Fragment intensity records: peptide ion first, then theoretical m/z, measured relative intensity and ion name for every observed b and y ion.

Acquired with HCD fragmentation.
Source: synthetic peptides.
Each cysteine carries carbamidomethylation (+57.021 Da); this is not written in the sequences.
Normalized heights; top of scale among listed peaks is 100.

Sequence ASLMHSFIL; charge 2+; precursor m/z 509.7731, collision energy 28
{132.102, 79%} [y1]
{159.076, 10%} [b2]
{245.186, 17%} [y2]
{387.684, 7%} [b7 2+]
{444.226, 3%} [b8 2+]
{540.260, 14%} [b5]
{627.292, 17%} [b6]
{747.386, 11%} [y6]
{774.360, 100%} [b7]
{860.470, 16%} [y7]
{887.444, 69%} [b8]
{947.502, 5%} [y8]

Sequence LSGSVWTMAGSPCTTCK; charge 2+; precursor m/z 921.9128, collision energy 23
{147.113, 4%} [y1]
{307.143, 6%} [y2]
{444.245, 19%} [b5]
{630.325, 11%} [b6]
{700.294, 6%} [y12 2+]
{731.372, 15%} [b7]
{749.828, 5%} [y13 2+]
{766.322, 55%} [y6]
{853.354, 24%} [y7]
{862.413, 7%} [b8]
{910.376, 100%} [y8]
{933.450, 22%} [b9]
{981.413, 67%} [y9]
{990.471, 8%} [b10]
{1077.503, 8%} [b11]
{1112.453, 55%} [y10]
{1213.501, 72%} [y11]
{1399.580, 76%} [y12]

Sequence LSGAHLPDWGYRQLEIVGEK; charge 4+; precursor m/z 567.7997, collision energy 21
{147.113, 4%} [y1]
{201.123, 16%} [b2]
{290.166, 3%} [b6 2+]
{333.177, 2%} [y3]
{396.206, 2%} [b8 2+]
{432.245, 4%} [y4]
{466.241, 4%} [b5]
{489.246, 3%} [b9 2+]
{493.265, 2%} [y12 3+]
{545.329, 5%} [y5]
{563.958, 12%} [y14 3+]
{575.290, 7%} [b15 3+]
{579.325, 5%} [b6]
{601.653, 2%} [y15 3+]
{617.843, 4%} [y10 2+]
{646.354, 14%} [y11 2+]
{647.339, 5%} [y16 3+]
{671.018, 2%} [y17 3+]
{674.372, 3%} [y6]
{690.025, 56%} [y18 3+]
{719.036, 100%} [y19 3+]
{739.394, 11%} [y12 2+]
{741.368, 5%} [b13 2+]
{791.405, 3%} [b8]
{796.907, 2%} [y13 2+]
{797.910, 3%} [b14 2+]
{845.433, 20%} [y14 2+]
{862.431, 5%} [b15 2+]
{901.975, 2%} [y15 2+]
{918.973, 3%} [b16 2+]

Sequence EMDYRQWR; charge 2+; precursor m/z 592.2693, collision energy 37
{175.119, 18%} [y1]
{261.090, 2%} [b2]
{323.183, 2%} [y4 2+]
{361.198, 7%} [y2]
{376.117, 2%} [b3]
{404.714, 100%} [y5 2+]
{462.228, 3%} [y6 2+]
{489.257, 14%} [y3]
{527.748, 9%} [y7 2+]
{695.282, 3%} [b5]
{808.421, 1%} [y5]
{823.340, 2%} [b6]
{923.448, 1%} [y6]
{1009.420, 2%} [b7]

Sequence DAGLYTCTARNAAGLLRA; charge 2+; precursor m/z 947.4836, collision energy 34
{187.071, 4%} [b2]
{244.093, 25%} [b3]
{246.156, 3%} [y2]
{357.177, 14%} [b4]
{529.346, 5%} [y5]
{557.328, 3%} [y11 2+]
{600.383, 3%} [y6]
{687.867, 3%} [y13 2+]
{711.825, 4%} [b14 2+]
{785.463, 4%} [y8]
{854.452, 20%} [y16 2+]
{889.970, 100%} [y17 2+]
{902.960, 14%} [b17 2+]
{1365.622, 2%} [b13]

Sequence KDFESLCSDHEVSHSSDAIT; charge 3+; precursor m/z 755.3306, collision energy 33
{120.066, 100%} [y1]
{233.150, 47%} [y2]
{244.129, 52%} [b2]
{391.198, 22%} [b3]
{484.213, 5%} [b8 2+]
{520.240, 19%} [b4]
{541.727, 4%} [b9 2+]
{607.272, 17%} [b5]
{610.256, 56%} [b10 2+]
{674.777, 43%} [b11 2+]
{720.356, 18%} [b6]
{724.312, 27%} [b12 2+]
{767.828, 33%} [b13 2+]
{836.357, 21%} [b14 2+]
{879.873, 15%} [b15 2+]
{880.387, 28%} [b7]
{980.903, 60%} [b17 2+]
{1016.421, 58%} [b18 2+]
{1072.963, 5%} [b19 2+]
{1082.446, 23%} [b9]

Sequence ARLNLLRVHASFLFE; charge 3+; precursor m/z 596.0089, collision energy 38
{148.060, 48%} [y1]
{295.129, 38%} [y2]
{537.338, 18%} [b9 2+]
{572.857, 8%} [b10 2+]
{616.373, 52%} [b11 2+]
{689.907, 100%} [b12 2+]
{746.449, 41%} [b13 2+]
{819.983, 5%} [b14 2+]

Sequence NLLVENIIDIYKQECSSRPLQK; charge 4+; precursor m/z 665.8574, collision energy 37
{138.089, 5%} [y2 2+]
{147.113, 18%} [y1]
{228.134, 100%} [b2]
{275.171, 7%} [y2]
{341.218, 66%} [b3]
{408.240, 5%} [y7 2+]
{440.287, 6%} [b4]
{485.308, 24%} [y4]
{569.329, 12%} [b5]
{616.806, 14%} [y10 2+]
{680.854, 34%} [y11 2+]
{728.441, 7%} [y6]
{762.385, 40%} [y12 2+]
{815.473, 16%} [y7]
{818.927, 40%} [y13 2+]
{876.441, 69%} [y14 2+]
{932.983, 91%} [y15 2+]
{975.504, 28%} [y8]
{989.525, 19%} [y16 2+]
{1046.546, 18%} [y17 2+]
{1104.547, 43%} [y9]
{1111.068, 21%} [y18 2+]
{1232.605, 53%} [y10]
{1360.700, 21%} [y11]
{1523.763, 18%} [y12]

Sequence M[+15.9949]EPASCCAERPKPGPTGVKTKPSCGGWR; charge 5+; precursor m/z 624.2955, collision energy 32
{175.119, 10%} [y1]
{277.085, 62%} [b2]
{410.182, 56%} [y7 2+]
{475.241, 14%} [y4]
{510.933, 13%} [y14 3+]
{524.753, 10%} [y9 2+]
{562.291, 18%} [y16 3+]
{588.801, 15%} [y10 2+]
{635.272, 14%} [y5]
{666.846, 9%} [y12 2+]
{717.370, 13%} [y13 2+]
{722.304, 22%} [y6]
{794.407, 15%} [y15 2+]
{809.411, 20%} [y22 3+]
{819.357, 100%} [y7]
{842.933, 26%} [y16 2+]
{862.754, 11%} [y23 3+]
{891.765, 57%} [y24 3+]
{893.389, 50%} [b16 2+]
{915.444, 33%} [y25 3+]
{947.452, 10%} [y8]
{1048.499, 15%} [y9]